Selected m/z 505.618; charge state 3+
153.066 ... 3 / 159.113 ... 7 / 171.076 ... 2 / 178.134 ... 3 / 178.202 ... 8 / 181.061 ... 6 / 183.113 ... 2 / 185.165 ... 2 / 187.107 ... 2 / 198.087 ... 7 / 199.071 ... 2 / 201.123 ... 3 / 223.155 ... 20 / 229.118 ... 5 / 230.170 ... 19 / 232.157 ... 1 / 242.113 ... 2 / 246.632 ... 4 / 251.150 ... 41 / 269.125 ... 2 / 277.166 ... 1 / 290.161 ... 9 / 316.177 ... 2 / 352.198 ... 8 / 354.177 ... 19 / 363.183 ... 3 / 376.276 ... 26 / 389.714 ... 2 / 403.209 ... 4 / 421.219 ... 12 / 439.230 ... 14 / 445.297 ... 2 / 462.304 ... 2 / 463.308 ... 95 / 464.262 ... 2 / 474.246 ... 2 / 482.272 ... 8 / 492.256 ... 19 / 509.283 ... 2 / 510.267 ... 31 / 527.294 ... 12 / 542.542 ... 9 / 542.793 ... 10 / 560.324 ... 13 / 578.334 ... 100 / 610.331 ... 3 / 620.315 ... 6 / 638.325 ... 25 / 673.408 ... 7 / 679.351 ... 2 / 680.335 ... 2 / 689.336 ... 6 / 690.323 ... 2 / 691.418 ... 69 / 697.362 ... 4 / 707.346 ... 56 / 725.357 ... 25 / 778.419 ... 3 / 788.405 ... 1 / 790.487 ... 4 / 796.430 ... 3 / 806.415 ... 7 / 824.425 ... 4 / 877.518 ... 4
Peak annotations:
ion	m/z
y1	376.28
y2	463.31
y2^2	232.16
y3	578.33
y4	691.42
y5	790.49
y6	877.52
b2	251.15
b3	352.20
b4	439.23
b5	510.27
b6	638.33
b7	725.36
b7^2	363.18
b8	824.43
y2-H2O	445.30
y3-H2O	560.32
y4-H2O	673.41
b4-H2O	421.22
b5-H2O	492.26
b5-H2O^2	246.63
b6-H2O	620.32
b7-H2O	707.35
b7-H2O^2	354.18
b8-H2O	806.42
a2	223.16
a5	482.27
a6	610.33
a7	697.36
a8	796.43
internal SV-CO	159.11
internal SV	187.11
internal LD-CO	201.12
internal LD	229.12
whole tag	230.17
Proposed sequence: HLTSAQSVLDSK[TMT6plex]
Est. probability: 99%
Alternative assignments: none found
PTMs: a TMT 6/10/11-plex tag on K12
Calculated monoisotopic mass: 1513.8303 Da
Explained intensity: 86%
Cleavages seen: 10 of 11
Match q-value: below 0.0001
Neutral mass: 1513.832 Da
Residues whose order the peaks leave open: H1-L2

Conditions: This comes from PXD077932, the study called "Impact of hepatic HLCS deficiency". The material is from Mus musculus. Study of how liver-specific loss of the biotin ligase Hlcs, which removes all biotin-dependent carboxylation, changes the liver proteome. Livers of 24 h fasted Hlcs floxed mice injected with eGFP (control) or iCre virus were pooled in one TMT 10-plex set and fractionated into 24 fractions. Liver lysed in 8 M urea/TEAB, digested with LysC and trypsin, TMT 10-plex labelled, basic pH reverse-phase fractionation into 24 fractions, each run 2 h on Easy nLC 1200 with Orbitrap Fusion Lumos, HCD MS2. The sample: run type: fraction series; material: liver; genotype: Hlcs floxed; time: 24 h fasted; tmt mix: eGFP-injected control and iCre-injected Hlcs liver knockout; fraction: 17. Peptides were produced with trypsin as the protease. Instrument: Orbitrap Fusion Lumos (fragmentation by HCD).